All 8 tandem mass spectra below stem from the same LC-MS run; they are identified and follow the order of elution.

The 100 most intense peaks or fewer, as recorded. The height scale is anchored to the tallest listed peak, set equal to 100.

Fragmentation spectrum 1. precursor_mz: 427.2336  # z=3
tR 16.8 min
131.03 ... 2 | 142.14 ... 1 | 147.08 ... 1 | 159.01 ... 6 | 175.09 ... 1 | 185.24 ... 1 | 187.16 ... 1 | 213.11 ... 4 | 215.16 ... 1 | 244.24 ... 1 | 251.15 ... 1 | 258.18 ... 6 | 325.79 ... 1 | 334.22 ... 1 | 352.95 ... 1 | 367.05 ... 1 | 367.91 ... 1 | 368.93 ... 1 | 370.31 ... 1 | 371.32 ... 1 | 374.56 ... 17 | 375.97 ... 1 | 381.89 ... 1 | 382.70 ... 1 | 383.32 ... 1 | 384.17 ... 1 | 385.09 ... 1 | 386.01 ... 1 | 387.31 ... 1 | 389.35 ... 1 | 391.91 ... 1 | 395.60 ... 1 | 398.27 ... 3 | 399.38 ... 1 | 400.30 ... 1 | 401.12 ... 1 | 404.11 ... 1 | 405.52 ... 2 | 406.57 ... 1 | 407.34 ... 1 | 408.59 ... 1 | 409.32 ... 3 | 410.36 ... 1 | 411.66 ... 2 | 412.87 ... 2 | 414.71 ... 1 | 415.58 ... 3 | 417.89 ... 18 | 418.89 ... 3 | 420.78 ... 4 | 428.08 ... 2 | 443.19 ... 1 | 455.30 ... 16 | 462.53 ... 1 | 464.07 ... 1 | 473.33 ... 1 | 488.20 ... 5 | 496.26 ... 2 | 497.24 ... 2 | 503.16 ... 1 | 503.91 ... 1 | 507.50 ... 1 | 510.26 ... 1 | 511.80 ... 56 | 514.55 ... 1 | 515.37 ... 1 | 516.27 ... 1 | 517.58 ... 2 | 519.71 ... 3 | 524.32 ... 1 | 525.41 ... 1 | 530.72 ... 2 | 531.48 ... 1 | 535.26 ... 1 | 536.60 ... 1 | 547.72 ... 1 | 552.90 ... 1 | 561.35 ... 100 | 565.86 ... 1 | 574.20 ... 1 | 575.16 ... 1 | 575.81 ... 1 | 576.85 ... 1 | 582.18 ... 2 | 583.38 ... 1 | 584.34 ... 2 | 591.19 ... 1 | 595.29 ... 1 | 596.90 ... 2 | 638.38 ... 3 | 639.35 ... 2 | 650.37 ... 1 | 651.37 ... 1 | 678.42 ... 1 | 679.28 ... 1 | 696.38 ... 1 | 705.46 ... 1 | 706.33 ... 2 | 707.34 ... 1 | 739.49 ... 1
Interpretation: SAVINQLHNQR
Estimated probability: 0.99
Fragment annotation:
455.30 y7^2
511.80 y8^2 +I
561.35 y9^2 +V
374.56 y9^3
159.01 b2 +SA
258.18 b3 +V
131.03 a2

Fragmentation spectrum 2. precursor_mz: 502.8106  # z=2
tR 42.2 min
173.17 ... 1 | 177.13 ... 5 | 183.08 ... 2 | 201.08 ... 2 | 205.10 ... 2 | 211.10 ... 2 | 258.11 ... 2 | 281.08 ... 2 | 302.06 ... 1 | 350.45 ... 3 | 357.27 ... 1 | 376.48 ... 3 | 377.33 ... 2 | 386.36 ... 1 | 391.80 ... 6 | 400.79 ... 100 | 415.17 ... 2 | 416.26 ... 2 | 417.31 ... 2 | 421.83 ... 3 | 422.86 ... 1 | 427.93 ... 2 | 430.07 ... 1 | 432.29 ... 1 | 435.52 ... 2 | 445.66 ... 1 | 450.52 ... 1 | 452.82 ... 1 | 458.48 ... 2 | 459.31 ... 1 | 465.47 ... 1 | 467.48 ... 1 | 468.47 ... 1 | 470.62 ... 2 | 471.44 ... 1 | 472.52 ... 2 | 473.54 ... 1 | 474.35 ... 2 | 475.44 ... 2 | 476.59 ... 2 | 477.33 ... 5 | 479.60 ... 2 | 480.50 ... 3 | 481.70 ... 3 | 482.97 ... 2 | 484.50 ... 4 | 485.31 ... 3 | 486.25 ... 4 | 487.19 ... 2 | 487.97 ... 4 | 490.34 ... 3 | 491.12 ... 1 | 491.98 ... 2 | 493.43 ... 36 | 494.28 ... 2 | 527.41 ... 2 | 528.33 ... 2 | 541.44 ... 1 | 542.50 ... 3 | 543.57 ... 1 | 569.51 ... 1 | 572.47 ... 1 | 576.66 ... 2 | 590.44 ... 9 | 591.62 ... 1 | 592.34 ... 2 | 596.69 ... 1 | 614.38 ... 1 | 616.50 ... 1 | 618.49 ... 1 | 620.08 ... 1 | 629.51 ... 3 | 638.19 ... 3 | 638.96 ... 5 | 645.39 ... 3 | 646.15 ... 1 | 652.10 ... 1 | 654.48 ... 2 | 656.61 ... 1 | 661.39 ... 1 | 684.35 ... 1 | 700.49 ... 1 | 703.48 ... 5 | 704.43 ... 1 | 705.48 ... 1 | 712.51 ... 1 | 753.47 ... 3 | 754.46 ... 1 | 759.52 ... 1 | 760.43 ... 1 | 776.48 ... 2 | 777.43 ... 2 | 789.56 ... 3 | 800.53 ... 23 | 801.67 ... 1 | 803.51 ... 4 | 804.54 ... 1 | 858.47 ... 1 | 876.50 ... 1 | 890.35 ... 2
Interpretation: GFPLLTTKK
Estimated probability: 0.99
Fragment annotation:
477.33 y4
590.44 y5 +L
703.48 y6 +L
800.53 y7 +P
400.79 y7^2
205.10 b2 +GF
528.33 b5 +PLL
629.51 b6 +T
177.13 a2
493.43 precursor-H2O^2
591.62 y5 M+1
704.43 y6 M+1
801.67 y7 M+1

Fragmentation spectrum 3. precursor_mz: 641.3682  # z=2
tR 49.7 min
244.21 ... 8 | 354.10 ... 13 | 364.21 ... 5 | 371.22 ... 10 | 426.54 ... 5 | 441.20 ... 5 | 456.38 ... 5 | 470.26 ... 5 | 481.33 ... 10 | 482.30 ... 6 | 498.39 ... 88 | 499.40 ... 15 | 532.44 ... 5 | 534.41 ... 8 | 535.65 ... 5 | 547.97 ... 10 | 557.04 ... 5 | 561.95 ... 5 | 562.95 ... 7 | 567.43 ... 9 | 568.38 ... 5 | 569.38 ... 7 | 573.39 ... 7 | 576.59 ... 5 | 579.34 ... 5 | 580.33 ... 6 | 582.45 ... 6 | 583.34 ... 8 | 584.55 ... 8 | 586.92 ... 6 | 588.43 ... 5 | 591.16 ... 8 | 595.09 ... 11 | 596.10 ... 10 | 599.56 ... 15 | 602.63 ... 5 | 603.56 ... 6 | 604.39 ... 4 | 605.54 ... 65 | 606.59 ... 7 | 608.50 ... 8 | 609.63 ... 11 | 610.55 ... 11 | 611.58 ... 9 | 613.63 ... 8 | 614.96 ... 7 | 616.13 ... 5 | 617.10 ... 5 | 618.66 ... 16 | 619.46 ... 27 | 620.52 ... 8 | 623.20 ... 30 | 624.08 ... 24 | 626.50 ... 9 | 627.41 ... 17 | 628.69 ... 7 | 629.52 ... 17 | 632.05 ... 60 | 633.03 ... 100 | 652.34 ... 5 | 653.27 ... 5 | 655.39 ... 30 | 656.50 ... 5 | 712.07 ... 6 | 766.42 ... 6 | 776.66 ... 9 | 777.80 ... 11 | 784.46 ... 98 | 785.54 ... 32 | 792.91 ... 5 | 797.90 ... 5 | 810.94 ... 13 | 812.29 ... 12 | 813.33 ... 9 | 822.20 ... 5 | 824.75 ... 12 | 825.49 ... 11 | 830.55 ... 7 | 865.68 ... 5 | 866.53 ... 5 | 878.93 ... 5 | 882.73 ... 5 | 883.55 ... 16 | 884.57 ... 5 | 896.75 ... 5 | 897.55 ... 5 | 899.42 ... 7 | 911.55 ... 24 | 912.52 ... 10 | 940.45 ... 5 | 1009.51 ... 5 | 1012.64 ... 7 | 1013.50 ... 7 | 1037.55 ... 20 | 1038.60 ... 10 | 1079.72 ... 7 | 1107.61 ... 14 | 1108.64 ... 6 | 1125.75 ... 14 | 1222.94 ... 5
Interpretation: RILDEANVPVR
Estimated probability: 0.99
Fragment annotation:
371.22 y3 +PVR
655.39 y6 +ANV
784.46 y7 +E
899.42 y8 +D
1012.64 y9 +L
1125.75 y10 +I
498.39 b4
627.41 b5 +E
911.55 b8 +ANV
1107.61 b10 +PV
766.42 y7-H2O
481.33 b4-NH3
883.55 a8
632.05 precursor-H2O^2
499.40 b4 M+1
656.50 y6 M+1
785.54 y7 M+1
912.52 b8 M+1

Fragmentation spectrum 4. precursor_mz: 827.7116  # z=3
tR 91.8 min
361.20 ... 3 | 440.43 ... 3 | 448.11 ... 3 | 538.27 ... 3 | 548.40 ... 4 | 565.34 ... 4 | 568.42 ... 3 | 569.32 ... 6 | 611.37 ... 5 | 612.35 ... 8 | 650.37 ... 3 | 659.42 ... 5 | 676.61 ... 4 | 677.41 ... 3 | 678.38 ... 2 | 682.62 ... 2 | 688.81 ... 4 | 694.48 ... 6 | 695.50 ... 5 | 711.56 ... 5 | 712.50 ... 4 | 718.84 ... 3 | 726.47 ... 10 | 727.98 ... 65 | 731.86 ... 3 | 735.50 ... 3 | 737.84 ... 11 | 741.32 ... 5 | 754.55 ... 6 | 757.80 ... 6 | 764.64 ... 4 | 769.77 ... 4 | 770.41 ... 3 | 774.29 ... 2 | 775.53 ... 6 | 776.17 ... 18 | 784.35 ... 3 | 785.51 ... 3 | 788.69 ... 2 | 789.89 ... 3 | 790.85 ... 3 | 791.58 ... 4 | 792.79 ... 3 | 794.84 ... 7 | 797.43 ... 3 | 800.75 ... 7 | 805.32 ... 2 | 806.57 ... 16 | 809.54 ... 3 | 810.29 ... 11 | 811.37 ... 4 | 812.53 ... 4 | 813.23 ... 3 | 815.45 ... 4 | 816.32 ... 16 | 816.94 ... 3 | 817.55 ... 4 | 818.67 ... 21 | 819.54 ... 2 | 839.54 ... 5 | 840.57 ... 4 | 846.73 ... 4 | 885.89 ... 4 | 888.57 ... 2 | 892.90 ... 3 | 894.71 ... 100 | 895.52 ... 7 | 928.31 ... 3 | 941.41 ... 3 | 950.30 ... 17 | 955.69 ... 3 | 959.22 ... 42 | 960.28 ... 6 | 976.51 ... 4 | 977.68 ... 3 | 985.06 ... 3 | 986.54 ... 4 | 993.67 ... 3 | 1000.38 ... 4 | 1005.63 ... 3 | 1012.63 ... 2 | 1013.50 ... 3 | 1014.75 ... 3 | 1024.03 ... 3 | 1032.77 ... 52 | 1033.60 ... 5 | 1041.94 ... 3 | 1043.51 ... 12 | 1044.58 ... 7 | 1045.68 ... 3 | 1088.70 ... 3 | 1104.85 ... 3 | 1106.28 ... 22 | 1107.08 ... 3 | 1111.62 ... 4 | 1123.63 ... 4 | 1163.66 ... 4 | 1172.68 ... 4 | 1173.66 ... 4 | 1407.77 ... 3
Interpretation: GVNFM[+15.9949]EPGTEVYEGMIVGEHNR
Estimated probability: 0.90
Fragment annotation:
612.35 y5
1012.63 y9
894.71 y16^2
959.22 y17^2 +E
1032.77 y18^2 +M[+15.9949]
1106.28 y19^2 +F
737.84 y19^3
776.17 y20^3 +N
565.34 b5
806.57 y7-H2O
726.47 b13-H2O^2
950.30 y17-H2O^2 or y17-NH3^2

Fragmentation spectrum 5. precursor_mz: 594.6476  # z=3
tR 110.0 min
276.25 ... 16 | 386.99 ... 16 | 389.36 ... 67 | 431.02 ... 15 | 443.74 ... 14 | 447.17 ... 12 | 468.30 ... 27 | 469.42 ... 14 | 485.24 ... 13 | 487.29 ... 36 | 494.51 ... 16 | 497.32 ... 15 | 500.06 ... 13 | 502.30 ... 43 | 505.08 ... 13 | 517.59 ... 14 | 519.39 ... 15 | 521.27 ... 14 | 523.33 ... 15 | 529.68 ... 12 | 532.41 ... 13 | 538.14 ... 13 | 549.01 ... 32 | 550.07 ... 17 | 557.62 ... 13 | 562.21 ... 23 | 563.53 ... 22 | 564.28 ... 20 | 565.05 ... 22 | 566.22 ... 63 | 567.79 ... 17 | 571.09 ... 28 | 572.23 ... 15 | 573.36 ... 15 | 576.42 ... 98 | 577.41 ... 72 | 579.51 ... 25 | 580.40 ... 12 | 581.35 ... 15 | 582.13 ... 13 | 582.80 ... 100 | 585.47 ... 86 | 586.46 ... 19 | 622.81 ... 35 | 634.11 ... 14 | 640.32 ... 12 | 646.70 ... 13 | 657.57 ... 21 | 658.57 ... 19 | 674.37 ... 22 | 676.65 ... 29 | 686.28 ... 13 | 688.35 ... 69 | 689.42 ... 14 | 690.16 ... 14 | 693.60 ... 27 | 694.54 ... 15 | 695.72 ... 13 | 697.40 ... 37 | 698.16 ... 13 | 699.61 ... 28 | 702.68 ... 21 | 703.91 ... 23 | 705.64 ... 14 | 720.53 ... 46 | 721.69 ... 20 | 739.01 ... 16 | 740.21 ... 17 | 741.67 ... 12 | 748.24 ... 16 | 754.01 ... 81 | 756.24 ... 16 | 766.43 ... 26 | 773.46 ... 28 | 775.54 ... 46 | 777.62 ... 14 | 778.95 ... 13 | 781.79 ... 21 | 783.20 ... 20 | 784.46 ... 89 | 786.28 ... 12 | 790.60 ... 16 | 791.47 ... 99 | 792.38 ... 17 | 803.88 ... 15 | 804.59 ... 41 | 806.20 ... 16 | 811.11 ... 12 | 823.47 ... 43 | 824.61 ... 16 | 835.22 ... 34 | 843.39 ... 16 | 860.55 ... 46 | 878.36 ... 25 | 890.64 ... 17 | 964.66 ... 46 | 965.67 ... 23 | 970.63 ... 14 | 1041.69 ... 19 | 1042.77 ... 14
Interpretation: ITYGGDLASIDSSLLTR
Estimated probability: 0.99
Fragment annotation:
276.25 y2 +TR
389.36 y3 +L
502.30 y4 +L
676.65 y6 +SS
784.46 y15^2
835.22 y16^2 +T
720.53 b7
878.36 b9 +AS
697.40 b14^2
754.01 b15^2 +L
804.59 b16^2 +T
791.47 y7 or b8
721.69 b7 M+1

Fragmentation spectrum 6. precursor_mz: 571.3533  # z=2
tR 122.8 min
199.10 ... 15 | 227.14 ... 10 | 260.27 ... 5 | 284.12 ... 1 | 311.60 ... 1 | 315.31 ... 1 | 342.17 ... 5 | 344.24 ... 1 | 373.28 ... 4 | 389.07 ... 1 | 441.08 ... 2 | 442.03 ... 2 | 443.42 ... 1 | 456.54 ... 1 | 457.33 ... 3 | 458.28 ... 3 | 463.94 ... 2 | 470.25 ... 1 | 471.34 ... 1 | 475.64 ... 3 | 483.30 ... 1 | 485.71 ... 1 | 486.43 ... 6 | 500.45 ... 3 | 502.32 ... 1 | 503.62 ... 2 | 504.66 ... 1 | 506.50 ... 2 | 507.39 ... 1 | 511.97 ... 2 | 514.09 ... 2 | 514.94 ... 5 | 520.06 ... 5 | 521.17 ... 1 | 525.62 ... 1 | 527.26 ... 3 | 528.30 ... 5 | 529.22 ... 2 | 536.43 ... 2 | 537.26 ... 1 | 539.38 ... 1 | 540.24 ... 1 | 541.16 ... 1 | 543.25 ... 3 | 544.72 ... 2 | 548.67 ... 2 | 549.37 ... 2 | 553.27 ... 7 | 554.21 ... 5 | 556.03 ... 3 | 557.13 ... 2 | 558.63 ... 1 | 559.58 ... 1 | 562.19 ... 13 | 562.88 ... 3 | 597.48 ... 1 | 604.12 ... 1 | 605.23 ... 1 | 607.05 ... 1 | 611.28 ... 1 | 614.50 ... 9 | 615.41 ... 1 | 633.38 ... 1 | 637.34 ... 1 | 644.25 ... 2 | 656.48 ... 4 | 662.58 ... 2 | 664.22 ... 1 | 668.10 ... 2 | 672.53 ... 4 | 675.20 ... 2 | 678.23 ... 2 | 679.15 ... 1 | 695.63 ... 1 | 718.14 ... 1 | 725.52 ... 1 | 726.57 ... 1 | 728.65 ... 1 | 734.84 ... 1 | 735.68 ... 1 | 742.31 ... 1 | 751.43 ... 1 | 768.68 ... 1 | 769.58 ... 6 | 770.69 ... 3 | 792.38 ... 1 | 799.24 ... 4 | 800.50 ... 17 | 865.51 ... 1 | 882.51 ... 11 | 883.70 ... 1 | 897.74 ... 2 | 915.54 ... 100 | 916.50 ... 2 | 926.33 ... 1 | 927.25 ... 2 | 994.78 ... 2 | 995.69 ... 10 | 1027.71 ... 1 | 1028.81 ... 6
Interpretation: LLDWQLLIK
Estimated probability: 0.99
Fragment annotation:
260.27 y2 +IK
373.28 y3 +L
486.43 y4 +L
614.50 y5 +Q
800.50 y6 +W
915.54 y7 +D
458.28 y7^2
514.94 y8^2 +L
227.14 b2 +LL
342.17 b3 +D
528.30 b4 +W
656.48 b5 +Q
769.58 b6 +L
882.51 b7 +L
995.69 b8 +I
199.10 a2
562.19 precursor-H2O^2
529.22 b4 M+1
615.41 y5 M+1
770.69 b6 M+1
883.70 b7 M+1
916.50 y7 M+1

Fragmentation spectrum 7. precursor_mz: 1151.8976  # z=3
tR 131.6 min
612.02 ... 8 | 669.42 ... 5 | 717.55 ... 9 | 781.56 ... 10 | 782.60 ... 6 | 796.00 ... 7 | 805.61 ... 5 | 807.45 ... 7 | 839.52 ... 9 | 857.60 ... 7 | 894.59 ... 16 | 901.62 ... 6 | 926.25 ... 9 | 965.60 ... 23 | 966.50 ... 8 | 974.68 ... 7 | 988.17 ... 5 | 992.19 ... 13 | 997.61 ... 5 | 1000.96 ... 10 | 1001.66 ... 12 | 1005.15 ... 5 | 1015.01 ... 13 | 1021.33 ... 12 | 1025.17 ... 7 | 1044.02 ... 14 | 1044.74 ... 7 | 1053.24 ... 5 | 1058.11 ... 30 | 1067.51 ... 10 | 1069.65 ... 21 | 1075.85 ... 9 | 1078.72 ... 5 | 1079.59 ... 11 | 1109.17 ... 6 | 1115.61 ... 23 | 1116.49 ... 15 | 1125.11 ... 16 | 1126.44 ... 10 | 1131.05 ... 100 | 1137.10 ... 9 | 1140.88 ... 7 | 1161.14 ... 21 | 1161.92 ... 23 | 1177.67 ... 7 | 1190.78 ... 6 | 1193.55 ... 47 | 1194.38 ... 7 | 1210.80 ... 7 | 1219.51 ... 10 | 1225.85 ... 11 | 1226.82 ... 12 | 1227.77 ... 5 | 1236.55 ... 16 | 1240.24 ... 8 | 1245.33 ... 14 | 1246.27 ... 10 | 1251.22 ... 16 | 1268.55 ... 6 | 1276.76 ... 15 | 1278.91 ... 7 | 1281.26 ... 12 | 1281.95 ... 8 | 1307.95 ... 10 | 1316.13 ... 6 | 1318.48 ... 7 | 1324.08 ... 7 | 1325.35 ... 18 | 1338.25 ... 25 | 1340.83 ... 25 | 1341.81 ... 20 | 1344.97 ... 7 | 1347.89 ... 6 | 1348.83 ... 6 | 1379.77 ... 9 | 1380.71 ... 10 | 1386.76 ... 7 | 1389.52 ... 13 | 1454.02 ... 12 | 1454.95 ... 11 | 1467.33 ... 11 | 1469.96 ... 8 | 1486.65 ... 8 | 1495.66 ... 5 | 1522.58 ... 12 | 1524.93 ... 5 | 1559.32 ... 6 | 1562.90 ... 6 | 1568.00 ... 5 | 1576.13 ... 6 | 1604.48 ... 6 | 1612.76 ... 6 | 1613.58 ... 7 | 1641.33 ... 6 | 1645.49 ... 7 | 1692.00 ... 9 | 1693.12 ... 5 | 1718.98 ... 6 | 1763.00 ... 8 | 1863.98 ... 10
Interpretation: VMVADYQFDPLKNQITHIDFLAINM[+15.9949]SEER
Estimated probability: 0.99
Fragment annotation:
781.56 y6
894.59 y7 +I
965.60 y8 +A
1078.72 y9 +L
1225.85 y10 +F
1340.83 y11 +D
1454.02 y12 +I
1692.00 y14 +TH
1193.55 y20^2
926.25 y23^3 +QFD
1469.96 y24^2 +Y
1562.90 y26^2 +AD
807.45 b7
1069.65 b9 +FD
1763.00 b15
1863.98 b16 +T
1245.33 b21^2
1576.13 b27^2
992.19 b17-H2O^2
782.60 y6 M+1
966.50 y8 M+1
1341.81 y11 M+1
1454.95 y12 M+1
1693.12 y14 M+1

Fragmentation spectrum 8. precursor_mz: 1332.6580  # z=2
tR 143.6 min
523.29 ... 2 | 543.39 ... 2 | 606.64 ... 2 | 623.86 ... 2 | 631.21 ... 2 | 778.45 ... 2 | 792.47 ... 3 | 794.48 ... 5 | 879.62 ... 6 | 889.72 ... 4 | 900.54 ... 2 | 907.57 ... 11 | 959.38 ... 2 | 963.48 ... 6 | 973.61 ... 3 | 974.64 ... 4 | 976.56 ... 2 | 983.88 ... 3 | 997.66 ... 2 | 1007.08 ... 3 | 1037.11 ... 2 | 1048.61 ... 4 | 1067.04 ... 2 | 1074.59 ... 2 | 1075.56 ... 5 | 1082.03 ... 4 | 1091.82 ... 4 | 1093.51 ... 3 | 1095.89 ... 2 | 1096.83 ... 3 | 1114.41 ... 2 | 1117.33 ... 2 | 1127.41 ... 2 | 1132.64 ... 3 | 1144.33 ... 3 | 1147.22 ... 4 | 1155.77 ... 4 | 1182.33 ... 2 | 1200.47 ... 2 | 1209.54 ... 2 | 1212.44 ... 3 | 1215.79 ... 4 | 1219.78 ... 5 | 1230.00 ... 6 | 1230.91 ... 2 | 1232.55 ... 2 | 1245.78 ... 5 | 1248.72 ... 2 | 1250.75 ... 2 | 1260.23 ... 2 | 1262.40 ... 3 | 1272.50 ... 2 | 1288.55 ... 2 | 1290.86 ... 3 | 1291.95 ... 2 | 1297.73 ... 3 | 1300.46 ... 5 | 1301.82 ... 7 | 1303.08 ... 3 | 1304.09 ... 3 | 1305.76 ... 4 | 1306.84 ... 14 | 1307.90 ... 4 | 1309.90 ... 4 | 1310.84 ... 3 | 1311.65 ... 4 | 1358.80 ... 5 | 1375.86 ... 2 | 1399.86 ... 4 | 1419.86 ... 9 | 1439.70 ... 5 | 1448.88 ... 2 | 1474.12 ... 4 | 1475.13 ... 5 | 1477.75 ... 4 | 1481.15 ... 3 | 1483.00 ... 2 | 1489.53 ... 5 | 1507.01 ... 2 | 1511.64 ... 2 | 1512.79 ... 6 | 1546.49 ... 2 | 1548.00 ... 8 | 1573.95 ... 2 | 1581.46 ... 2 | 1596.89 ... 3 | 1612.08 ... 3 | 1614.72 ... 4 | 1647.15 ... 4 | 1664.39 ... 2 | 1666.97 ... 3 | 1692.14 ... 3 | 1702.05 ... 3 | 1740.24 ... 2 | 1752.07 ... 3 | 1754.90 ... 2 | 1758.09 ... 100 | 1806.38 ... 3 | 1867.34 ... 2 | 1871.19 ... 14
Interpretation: DADSLYEIPLQLSQQNM[+15.9949]DDIVIK
Estimated probability: 0.90
Fragment annotation:
1091.82 y9
1219.78 y10 +Q
1306.84 y11 +S
1419.86 y12 +L
1548.00 y13 +Q
1758.09 y15 +PL
1871.19 y16 +I
794.48 b7
907.57 b8 +I
1245.78 b11 +PLQ
1358.80 b12 +L
1573.95 b14 +SQ
1702.05 b15 +Q
976.56 a9
1307.90 y11 M+1

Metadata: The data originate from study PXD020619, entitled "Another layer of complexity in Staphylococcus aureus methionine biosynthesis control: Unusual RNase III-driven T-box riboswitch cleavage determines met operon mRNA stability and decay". The specimen is from Staphylococcus aureus subsp. aureus str. Newman. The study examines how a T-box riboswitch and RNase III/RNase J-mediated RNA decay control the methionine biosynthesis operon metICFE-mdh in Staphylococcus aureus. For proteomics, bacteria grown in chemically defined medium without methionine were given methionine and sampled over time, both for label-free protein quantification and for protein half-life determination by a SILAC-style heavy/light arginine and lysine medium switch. Recorded for this sample: strain: Newman; material: cells; medium: chemically defined medium without methionine; treatment: methionine addition after methionine deprivation; dose: 10 mM methionine; time: 60 min after methionine addition; method: Orbitrap Elite, label-free. Proteolysis: trypsin. Fragmentation by CID. Fragments were measured at unit resolution, so match them within 0.5 m/z.